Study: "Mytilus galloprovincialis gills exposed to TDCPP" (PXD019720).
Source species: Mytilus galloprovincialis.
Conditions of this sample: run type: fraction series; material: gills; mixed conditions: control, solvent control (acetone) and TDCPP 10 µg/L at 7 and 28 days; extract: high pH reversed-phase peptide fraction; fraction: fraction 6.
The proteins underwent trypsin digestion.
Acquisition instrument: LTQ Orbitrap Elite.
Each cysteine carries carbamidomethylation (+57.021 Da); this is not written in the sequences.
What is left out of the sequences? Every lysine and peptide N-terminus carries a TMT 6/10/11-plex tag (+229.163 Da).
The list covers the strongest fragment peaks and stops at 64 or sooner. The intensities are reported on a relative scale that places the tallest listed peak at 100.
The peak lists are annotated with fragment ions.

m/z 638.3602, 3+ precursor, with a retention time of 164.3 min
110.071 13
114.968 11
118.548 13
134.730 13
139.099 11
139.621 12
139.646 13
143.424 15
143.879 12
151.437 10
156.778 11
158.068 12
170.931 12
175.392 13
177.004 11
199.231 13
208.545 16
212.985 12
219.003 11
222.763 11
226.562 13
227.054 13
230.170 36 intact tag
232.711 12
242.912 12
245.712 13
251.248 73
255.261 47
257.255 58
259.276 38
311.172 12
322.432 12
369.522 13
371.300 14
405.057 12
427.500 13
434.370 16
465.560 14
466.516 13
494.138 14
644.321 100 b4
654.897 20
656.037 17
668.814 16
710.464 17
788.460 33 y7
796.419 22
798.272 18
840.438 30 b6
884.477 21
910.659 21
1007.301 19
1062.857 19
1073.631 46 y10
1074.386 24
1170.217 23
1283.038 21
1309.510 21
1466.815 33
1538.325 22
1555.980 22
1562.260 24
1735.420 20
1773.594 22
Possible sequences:
  DQGNPVLTAITQATVR 60%
Observed mass: 1912.059 Da